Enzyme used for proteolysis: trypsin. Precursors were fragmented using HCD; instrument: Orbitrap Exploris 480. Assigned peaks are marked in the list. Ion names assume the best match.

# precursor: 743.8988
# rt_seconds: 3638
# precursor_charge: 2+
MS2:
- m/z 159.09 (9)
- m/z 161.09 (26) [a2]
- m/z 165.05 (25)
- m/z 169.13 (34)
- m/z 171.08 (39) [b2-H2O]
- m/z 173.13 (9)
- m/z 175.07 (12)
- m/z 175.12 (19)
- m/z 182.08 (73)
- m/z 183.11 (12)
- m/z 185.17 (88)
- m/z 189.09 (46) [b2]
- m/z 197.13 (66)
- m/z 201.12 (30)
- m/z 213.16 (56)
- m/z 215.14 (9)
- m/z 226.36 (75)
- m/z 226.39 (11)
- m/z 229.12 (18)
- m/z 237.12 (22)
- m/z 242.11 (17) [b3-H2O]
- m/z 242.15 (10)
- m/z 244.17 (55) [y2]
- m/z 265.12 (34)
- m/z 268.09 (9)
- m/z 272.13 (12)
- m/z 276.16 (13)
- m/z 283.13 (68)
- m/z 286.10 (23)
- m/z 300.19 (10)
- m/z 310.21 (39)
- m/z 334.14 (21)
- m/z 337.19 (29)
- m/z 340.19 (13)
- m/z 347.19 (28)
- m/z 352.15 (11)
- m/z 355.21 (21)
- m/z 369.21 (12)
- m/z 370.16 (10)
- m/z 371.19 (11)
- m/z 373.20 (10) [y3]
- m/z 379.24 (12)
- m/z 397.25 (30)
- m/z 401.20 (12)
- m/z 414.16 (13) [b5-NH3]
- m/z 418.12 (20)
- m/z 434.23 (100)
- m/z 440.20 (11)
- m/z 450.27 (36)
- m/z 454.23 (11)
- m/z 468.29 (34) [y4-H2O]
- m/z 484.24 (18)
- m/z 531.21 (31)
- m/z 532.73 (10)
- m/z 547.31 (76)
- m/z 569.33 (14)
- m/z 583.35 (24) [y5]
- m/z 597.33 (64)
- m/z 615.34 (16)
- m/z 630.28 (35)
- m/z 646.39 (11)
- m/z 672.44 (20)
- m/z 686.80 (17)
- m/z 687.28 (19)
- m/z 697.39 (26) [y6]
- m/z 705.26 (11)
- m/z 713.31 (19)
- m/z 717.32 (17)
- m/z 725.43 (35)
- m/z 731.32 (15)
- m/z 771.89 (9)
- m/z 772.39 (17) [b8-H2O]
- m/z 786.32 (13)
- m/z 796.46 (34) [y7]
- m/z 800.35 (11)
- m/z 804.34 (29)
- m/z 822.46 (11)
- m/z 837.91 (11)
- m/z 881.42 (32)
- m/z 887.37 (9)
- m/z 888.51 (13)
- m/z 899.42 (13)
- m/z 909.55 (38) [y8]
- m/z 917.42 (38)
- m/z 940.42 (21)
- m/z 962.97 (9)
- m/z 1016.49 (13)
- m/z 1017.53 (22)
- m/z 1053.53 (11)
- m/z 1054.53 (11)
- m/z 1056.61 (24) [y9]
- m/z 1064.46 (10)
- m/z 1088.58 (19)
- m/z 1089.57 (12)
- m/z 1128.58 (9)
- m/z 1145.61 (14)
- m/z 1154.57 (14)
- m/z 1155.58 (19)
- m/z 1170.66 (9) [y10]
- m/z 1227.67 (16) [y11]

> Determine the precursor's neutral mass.
Multiplying (m/z − 1.00728) by 2 gives a neutral mass of 1485.783 Da.

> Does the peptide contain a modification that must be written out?
No modification to report.

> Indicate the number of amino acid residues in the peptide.
Its length is 14 residues.

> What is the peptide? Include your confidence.
#1 STAGNFLVNPLEPK, 0.99